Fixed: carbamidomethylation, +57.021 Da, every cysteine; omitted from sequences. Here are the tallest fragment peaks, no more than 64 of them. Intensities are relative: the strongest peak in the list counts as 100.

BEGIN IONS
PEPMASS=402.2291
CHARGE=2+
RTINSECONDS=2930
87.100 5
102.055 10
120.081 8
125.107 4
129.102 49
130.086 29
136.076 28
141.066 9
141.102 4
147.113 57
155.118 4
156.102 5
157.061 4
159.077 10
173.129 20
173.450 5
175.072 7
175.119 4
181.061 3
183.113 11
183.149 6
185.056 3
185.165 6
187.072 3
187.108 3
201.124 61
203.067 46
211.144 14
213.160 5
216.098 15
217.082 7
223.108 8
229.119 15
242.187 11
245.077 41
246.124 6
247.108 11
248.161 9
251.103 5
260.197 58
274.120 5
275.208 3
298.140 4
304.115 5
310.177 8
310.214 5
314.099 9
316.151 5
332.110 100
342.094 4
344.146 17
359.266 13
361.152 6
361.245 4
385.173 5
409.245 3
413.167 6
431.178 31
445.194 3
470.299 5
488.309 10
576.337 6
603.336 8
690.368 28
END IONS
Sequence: LSDEVLK
Confidence: near certain
Modified residues: none | Molecular formula: C35H62N8O13 | Mass error: +0.0 ppm | From protein: Nucleoid-associated protein HMPREF0397_1747 (HMPREF0397_1747, D5REW2) | Species: Fusobacterium nucleatum | Precursor neutral mass: 802.444 Da
Annotated peaks: 332.110 -> internal SDE | 201.124 -> b2 | 260.197 -> y2 | 147.113 -> y1 | 129.102 -> y1-H2O | 431.178 -> internal SDEV | 130.086 -> y1-NH3 | 690.368 -> y6 | 173.129 -> a2 | 344.146 -> internal DEV | 359.266 -> y3 | 183.113 -> b2-H2O | 242.187 -> y2-H2O | 488.309 -> y4 | 102.055 -> Imm-E | 314.099 -> internal SDE-H2O | 603.336 -> y5 | 470.299 -> y4-H2O | 316.151 -> b3 | 298.140 -> b3-H2O | 445.194 -> b4

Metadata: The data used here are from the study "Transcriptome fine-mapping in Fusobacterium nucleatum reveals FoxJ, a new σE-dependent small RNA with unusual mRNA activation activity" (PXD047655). Derived from Fusobacterium nucleatum subsp. nucleatum ATCC 23726. Sample details: strain: ATCC 23726; material: cells; genome: NZ_CP028109.1. Protease: trypsin. Fragmentation was carried out by HCD, with Orbitrap Fusion as the instrument.